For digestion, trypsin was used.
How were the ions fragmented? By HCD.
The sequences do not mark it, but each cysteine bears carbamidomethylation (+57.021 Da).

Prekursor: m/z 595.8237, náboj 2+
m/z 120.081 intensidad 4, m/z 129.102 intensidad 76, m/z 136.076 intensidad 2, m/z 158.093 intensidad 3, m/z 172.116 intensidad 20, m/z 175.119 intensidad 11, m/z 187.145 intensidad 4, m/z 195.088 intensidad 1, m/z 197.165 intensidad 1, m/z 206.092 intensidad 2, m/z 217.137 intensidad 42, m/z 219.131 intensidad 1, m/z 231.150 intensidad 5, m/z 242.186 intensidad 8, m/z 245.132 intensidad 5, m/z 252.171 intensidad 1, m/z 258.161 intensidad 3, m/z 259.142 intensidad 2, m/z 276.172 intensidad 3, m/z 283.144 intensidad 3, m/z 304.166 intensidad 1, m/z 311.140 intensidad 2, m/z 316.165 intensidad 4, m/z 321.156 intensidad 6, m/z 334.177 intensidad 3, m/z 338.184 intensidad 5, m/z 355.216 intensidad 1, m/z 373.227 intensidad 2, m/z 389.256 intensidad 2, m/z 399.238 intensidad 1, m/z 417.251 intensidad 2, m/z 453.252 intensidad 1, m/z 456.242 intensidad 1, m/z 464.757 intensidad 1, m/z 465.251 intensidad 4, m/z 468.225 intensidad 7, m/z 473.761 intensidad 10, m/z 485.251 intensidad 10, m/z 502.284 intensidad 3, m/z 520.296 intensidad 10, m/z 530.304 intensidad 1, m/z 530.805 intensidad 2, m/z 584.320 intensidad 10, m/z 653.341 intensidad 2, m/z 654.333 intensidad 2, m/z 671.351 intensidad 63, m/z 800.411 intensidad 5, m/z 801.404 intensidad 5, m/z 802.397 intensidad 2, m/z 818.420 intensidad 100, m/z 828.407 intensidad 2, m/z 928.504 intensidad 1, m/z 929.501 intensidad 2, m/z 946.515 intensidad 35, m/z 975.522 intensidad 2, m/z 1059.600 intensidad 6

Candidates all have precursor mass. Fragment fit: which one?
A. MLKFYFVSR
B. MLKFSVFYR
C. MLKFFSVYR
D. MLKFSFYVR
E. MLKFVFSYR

B; MLKFSVFYR.

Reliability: near certain
Matched peaks: y1 = 175.119, y2 = 338.184, y3 = 485.251, y4 = 584.320, y5 = 671.351, y6 = 818.420, y7 = 946.515, y7(2+) = 473.761, y8 = 1059.600, y8(2+) = 530.304, b2 = 245.132, b3 = 373.227, b4 = 520.296, b5(2+) = 304.166, y1-NH3 = 158.093, y2-NH3 = 321.156, y3-NH3 = 468.225, y5-H2O = 653.341, y6-H2O = 800.411, y7-H2O = 928.504, y7-H2O(2+) = 464.757, y7-NH3(2+) = 465.251, b3-H2O = 355.216, b4-H2O = 502.284, a2 = 217.137, int LK = 242.186, int KF = 276.172, int FY-CO = 283.144, int FY = 311.140, int FSV-H2O = 316.165, int FSV = 334.177, int LKF = 389.256, Imm-F = 120.081, Imm-Y = 136.076